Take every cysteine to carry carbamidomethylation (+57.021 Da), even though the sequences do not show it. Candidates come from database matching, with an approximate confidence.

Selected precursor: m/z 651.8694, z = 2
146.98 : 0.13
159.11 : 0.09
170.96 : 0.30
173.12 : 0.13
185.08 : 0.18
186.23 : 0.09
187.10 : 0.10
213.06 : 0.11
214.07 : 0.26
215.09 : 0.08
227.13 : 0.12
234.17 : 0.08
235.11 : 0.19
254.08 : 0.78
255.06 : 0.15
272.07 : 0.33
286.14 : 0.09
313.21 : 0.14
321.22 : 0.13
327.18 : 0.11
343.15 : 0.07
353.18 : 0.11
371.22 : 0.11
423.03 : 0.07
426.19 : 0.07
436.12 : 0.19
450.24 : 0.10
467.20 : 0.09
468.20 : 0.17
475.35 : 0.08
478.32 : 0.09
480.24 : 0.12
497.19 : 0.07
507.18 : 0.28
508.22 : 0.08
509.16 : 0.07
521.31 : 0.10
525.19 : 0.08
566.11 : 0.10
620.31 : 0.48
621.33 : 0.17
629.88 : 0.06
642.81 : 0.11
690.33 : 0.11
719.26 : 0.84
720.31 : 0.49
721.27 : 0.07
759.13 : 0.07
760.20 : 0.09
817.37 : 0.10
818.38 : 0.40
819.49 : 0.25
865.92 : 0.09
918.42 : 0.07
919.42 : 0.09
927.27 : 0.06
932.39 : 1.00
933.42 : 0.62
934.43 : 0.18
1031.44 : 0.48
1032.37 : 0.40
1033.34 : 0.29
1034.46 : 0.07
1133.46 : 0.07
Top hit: GTIVNVVLADSSK - 0.99
Chemical formula: C56H99N15O20; Precursor error: +4.0 ppm; Backbone bonds with an ion: 11 of 12; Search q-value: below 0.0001; Organism: Filifactor alocis
Peak identities:
| m/z | ion |
|---|---|
| 146.98 | y1 |
| 159.11 | b2 |
| 234.17 | y2 |
| 254.08 | b3-18 |
| 272.07 | b3 |
| 321.22 | y3 |
| 343.15 | a4 |
| 353.18 | b4-18 |
| 371.22 | b4 |
| 436.12 | y4 |
| 467.20 | b5-18 |
| 468.20 | b5-17 |
| 507.18 | y5 |
| 508.22 | y5 iso1 |
| 620.31 | y6 |
| 621.33 | y6 iso1 |
| 642.81 | parent-18^2+ |
| 719.26 | y7 |
| 720.31 | y7 iso1 |
| 818.38 | y8 |
| 819.49 | y8 iso1 |
| 932.39 | y9 |
| 933.42 | y9 iso1 |
| 1031.44 | y10 |
| 1032.37 | y10 iso1 |

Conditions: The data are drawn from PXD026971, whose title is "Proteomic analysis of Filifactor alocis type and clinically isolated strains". The sample was sourced from Filifactor alocis. The sample: material: cells; medium: fastidious anaerobe agar; time: 3 days; extract: tryptic digest (PreOmics iST). The peptides result from digestion with trypsin. Fragment spectra were generated by HCD and measured on Orbitrap Fusion. Low-resolution MS/MS; allow 0.5 m/z on fragment masses.